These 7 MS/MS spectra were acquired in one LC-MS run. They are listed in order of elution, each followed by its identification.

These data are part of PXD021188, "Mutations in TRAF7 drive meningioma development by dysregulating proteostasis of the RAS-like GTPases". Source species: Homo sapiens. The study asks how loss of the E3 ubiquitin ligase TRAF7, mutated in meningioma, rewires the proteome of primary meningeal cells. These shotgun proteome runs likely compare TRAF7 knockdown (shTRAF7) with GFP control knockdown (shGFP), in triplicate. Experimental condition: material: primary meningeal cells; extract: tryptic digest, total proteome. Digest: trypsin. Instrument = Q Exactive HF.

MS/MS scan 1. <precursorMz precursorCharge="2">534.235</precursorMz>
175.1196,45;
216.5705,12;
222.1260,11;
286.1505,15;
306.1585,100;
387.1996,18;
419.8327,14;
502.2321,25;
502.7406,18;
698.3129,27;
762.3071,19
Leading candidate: EREM[+15.9949]AEMR [very likely, 90%]
Peak annotations:
175.1196,45 [y1];
216.5705,12 [unassigned];
222.1260,11 [unassigned];
286.1505,15 [b2];
306.1585,100 [y2];
387.1996,18 [a3];
419.8327,14 [unassigned];
502.2321,25 [precursor-64^2+];
502.7406,18 [unassigned];
698.3129,27 [b6-64];
762.3071,19 [b6]

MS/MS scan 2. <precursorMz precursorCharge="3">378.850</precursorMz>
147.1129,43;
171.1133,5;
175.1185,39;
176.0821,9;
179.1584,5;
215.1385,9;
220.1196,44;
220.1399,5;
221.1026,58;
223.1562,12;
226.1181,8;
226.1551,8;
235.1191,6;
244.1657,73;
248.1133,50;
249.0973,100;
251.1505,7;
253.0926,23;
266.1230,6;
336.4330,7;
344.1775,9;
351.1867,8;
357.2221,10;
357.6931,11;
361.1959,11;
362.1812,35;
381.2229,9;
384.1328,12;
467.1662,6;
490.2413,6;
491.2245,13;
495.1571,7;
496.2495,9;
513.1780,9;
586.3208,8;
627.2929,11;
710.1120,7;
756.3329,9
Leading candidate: QHLEMDHPK [near certain, 99%]
Peak annotations:
147.1129,43 [y1];
171.1133,5 [unassigned];
175.1185,39 [unassigned];
176.0821,9 [unassigned];
179.1584,5 [unassigned];
215.1385,9 [unassigned];
220.1196,44 [unassigned];
220.1399,5 [unassigned];
221.1026,58 [unassigned];
223.1562,12 [int HL-28];
226.1181,8 [unassigned];
226.1551,8 [y2-18];
235.1191,6 [int HP];
244.1657,73 [y2];
248.1133,50 [b2-18];
249.0973,100 [b2-17];
251.1505,7 [int HL];
253.0926,23 [int DH];
266.1230,6 [b2];
336.4330,7 [unassigned];
344.1775,9 [unassigned];
351.1867,8 [unassigned];
357.2221,10 [unassigned];
357.6931,11 [unassigned];
361.1959,11 [b3-18];
362.1812,35 [b3-17];
381.2229,9 [y3];
384.1328,12 [int MDH];
467.1662,6 [unassigned];
490.2413,6 [b4-18];
491.2245,13 [b4-17];
495.1571,7 [unassigned];
496.2495,9 [y4];
513.1780,9 [int EMDH];
586.3208,8 [unassigned];
627.2929,11 [y5];
710.1120,7 [unassigned];
756.3329,9 [y6]

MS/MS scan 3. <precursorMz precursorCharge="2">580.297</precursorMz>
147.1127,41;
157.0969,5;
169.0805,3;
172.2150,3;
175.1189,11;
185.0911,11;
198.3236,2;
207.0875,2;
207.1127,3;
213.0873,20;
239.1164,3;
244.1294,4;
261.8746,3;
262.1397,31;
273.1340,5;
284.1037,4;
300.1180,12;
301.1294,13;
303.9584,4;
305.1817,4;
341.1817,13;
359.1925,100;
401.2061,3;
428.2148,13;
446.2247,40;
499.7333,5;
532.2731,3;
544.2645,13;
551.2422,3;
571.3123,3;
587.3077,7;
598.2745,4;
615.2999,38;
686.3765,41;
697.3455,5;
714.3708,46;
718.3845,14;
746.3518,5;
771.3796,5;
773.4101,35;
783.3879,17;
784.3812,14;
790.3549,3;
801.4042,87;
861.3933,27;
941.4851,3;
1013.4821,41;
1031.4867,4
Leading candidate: RIC[+57.0215]NAVSPDK [near certain, 99%]
Peak annotations:
147.1127,41 [y1];
157.0969,5 [int SP-28];
169.0805,3 [unassigned];
172.2150,3 [unassigned];
175.1189,11 [unassigned];
185.0911,11 [int SP];
198.3236,2 [unassigned];
207.0875,2 [unassigned];
207.1127,3 [unassigned];
213.0873,20 [int PD];
239.1164,3 [unassigned];
244.1294,4 [y2-18];
261.8746,3 [unassigned];
262.1397,31 [y2];
273.1340,5 [unassigned];
284.1037,4 [unassigned];
300.1180,12 [int SPD];
301.1294,13 [unassigned];
303.9584,4 [unassigned];
305.1817,4 [unassigned];
341.1817,13 [y3-18];
359.1925,100 [y3];
401.2061,3 [b7^2+];
428.2148,13 [y4-18];
446.2247,40 [y4];
499.7333,5 [unassigned];
532.2731,3 [unassigned];
544.2645,13 [b4];
551.2422,3 [unassigned];
571.3123,3 [unassigned];
587.3077,7 [a5];
598.2745,4 [b5-17];
615.2999,38 [b5];
686.3765,41 [a6];
697.3455,5 [b6-17];
714.3708,46 [b6];
718.3845,14 [unassigned];
746.3518,5 [unassigned];
771.3796,5 [unassigned];
773.4101,35 [a7];
783.3879,17 [b7-18];
784.3812,14 [b7-17];
790.3549,3 [unassigned];
801.4042,87 [b7];
861.3933,27 [unassigned];
941.4851,3 [unassigned];
1013.4821,41 [b9];
1031.4867,4 [unassigned]

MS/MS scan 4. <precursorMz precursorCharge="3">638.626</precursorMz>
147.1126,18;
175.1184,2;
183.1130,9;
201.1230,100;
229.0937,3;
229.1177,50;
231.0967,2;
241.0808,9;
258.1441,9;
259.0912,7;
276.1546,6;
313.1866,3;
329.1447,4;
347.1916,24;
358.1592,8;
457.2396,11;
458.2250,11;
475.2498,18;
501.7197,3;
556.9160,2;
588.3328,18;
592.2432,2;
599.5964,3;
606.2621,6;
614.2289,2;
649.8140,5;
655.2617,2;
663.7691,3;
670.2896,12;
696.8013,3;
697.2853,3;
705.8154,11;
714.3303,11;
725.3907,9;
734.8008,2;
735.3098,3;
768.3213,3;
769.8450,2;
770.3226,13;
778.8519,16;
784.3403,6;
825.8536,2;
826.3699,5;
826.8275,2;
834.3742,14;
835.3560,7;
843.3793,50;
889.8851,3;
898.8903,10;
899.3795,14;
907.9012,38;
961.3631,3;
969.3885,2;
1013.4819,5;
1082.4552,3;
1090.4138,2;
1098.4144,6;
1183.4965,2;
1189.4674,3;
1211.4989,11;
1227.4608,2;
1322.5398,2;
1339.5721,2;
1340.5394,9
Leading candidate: VEEEEERC[+57.0215]QHLQAEK [near certain, 99%]
Peak annotations:
147.1126,18 [y1];
175.1184,2 [unassigned];
183.1130,9 [unassigned];
201.1230,100 [a2];
229.0937,3 [unassigned];
229.1177,50 [b2];
231.0967,2 [int EE-28];
241.0808,9 [int EE-18];
258.1441,9 [y2-18];
259.0912,7 [int EE];
276.1546,6 [y2];
313.1866,3 [int LQA];
329.1447,4 [int QAE];
347.1916,24 [y3];
358.1592,8 [b3];
457.2396,11 [y4-18];
458.2250,11 [y4-17];
475.2498,18 [y4];
501.7197,3 [unassigned];
556.9160,2 [unassigned];
588.3328,18 [y5];
592.2432,2 [unassigned];
599.5964,3 [unassigned];
606.2621,6 [unassigned];
614.2289,2 [unassigned];
649.8140,5 [y10^2+];
655.2617,2 [b10-17^2+];
663.7691,3 [b10^2+];
670.2896,12 [unassigned];
696.8013,3 [unassigned];
697.2853,3 [unassigned];
705.8154,11 [y11-17^2+];
714.3303,11 [y11^2+];
725.3907,9 [y6];
734.8008,2 [unassigned];
735.3098,3 [unassigned];
768.3213,3 [unassigned];
769.8450,2 [y12-18^2+];
770.3226,13 [unassigned];
778.8519,16 [y12^2+];
784.3403,6 [b12^2+];
825.8536,2 [unassigned];
826.3699,5 [unassigned];
826.8275,2 [unassigned];
834.3742,14 [y13-18^2+];
835.3560,7 [unassigned];
843.3793,50 [y13^2+];
889.8851,3 [unassigned];
898.8903,10 [y14-18^2+];
899.3795,14 [y14-17^2+];
907.9012,38 [y14^2+];
961.3631,3 [unassigned];
969.3885,2 [unassigned];
1013.4819,5 [y8];
1082.4552,3 [unassigned];
1090.4138,2 [unassigned];
1098.4144,6 [unassigned];
1183.4965,2 [unassigned];
1189.4674,3 [b9];
1211.4989,11 [unassigned];
1227.4608,2 [unassigned];
1322.5398,2 [unassigned];
1339.5721,2 [unassigned];
1340.5394,9 [unassigned]

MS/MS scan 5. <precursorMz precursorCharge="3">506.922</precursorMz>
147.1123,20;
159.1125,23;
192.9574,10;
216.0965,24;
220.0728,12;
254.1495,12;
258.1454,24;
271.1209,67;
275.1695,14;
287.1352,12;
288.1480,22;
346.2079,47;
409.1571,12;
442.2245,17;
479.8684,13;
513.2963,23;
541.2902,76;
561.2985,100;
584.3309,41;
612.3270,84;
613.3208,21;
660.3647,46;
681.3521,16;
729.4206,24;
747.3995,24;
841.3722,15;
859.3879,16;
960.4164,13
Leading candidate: MRPGVAC[+57.0215]SVSQAQK [near certain, 99%]
Peak annotations:
147.1123,20 [y1];
159.1125,23 [unassigned];
192.9574,10 [unassigned];
216.0965,24 [int SQ];
220.0728,12 [unassigned];
254.1495,12 [int PGV];
258.1454,24 [y2-17];
271.1209,67 [b2-17];
275.1695,14 [y2];
287.1352,12 [int SQA];
288.1480,22 [b2];
346.2079,47 [y3];
409.1571,12 [unassigned];
442.2245,17 [b4];
479.8684,13 [unassigned];
513.2963,23 [a5];
541.2902,76 [b5];
561.2985,100 [y5];
584.3309,41 [a6];
612.3270,84 [b6];
613.3208,21 [unassigned];
660.3647,46 [y6];
681.3521,16 [unassigned];
729.4206,24 [unassigned];
747.3995,24 [y7];
841.3722,15 [b8-18];
859.3879,16 [b8];
960.4164,13 [unassigned]

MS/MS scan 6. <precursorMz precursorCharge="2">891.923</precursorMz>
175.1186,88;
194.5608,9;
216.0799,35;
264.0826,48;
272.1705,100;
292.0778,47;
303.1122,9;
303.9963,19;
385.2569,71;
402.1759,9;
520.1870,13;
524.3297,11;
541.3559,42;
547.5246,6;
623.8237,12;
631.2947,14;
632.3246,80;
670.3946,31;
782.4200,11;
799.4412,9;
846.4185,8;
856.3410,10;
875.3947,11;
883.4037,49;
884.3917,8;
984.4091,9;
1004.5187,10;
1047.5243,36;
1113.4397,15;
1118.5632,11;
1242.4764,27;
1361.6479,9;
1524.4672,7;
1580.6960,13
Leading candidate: C[+57.0215]MIDQAHQEERPIR [near certain, 99%]
Peak annotations:
175.1186,88 [y1];
194.5608,9 [unassigned];
216.0799,35 [unassigned];
264.0826,48 [a2];
272.1705,100 [unassigned];
292.0778,47 [b2];
303.1122,9 [unassigned];
303.9963,19 [unassigned];
385.2569,71 [y3];
402.1759,9 [unassigned];
520.1870,13 [b4];
524.3297,11 [y4-17];
541.3559,42 [y4];
547.5246,6 [unassigned];
623.8237,12 [y10-17^2+];
631.2947,14 [unassigned];
632.3246,80 [y10^2+];
670.3946,31 [y5];
782.4200,11 [y6-17];
799.4412,9 [y6];
846.4185,8 [unassigned];
856.3410,10 [b7];
875.3947,11 [unassigned];
883.4037,49 [precursor-17^2+];
884.3917,8 [unassigned];
984.4091,9 [b8];
1004.5187,10 [unassigned];
1047.5243,36 [y8-17];
1113.4397,15 [b9];
1118.5632,11 [y9-17];
1242.4764,27 [b10];
1361.6479,9 [y11-17];
1524.4672,7 [unassigned];
1580.6960,13 [unassigned]

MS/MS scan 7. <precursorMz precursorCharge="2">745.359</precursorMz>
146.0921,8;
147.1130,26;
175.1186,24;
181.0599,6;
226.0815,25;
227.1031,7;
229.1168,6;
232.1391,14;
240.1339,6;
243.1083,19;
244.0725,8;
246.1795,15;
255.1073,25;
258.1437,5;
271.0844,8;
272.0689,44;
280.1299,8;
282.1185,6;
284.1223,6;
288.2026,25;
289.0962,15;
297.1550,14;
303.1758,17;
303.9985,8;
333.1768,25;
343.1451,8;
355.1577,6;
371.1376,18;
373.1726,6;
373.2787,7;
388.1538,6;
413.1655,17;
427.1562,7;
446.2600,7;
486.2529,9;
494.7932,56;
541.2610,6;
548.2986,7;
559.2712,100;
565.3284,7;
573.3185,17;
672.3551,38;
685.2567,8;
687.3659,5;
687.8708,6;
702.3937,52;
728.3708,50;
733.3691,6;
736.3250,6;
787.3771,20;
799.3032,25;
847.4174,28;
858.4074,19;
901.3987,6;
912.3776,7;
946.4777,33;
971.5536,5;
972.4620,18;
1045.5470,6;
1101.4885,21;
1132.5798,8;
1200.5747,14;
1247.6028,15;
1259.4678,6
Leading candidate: NQDSVVNGTEAEVK [near certain, 99%]
Peak annotations:
146.0921,8 [unassigned];
147.1130,26 [y1];
175.1186,24 [unassigned];
181.0599,6 [unassigned];
226.0815,25 [b2-17];
227.1031,7 [unassigned];
229.1168,6 [unassigned];
232.1391,14 [unassigned];
240.1339,6 [unassigned];
243.1083,19 [b2];
244.0725,8 [unassigned];
246.1795,15 [y2];
255.1073,25 [unassigned];
258.1437,5 [unassigned];
271.0844,8 [unassigned];
272.0689,44 [unassigned];
280.1299,8 [unassigned];
282.1185,6 [unassigned];
284.1223,6 [unassigned];
288.2026,25 [unassigned];
289.0962,15 [unassigned];
297.1550,14 [unassigned];
303.1758,17 [unassigned];
303.9985,8 [unassigned];
333.1768,25 [unassigned];
343.1451,8 [unassigned];
355.1577,6 [unassigned];
371.1376,18 [unassigned];
373.1726,6 [unassigned];
373.2787,7 [unassigned];
388.1538,6 [unassigned];
413.1655,17 [unassigned];
427.1562,7 [b4-18];
446.2600,7 [y4];
486.2529,9 [unassigned];
494.7932,56 [unassigned];
541.2610,6 [unassigned];
548.2986,7 [unassigned];
559.2712,100 [unassigned];
565.3284,7 [unassigned];
573.3185,17 [unassigned];
672.3551,38 [unassigned];
685.2567,8 [unassigned];
687.3659,5 [unassigned];
687.8708,6 [unassigned];
702.3937,52 [unassigned];
728.3708,50 [unassigned];
733.3691,6 [y7];
736.3250,6 [unassigned];
787.3771,20 [unassigned];
799.3032,25 [unassigned];
847.4174,28 [y8];
858.4074,19 [unassigned];
901.3987,6 [unassigned];
912.3776,7 [unassigned];
946.4777,33 [y9];
971.5536,5 [unassigned];
972.4620,18 [unassigned];
1045.5470,6 [y10];
1101.4885,21 [unassigned];
1132.5798,8 [y11];
1200.5747,14 [unassigned];
1247.6028,15 [y12];
1259.4678,6 [unassigned]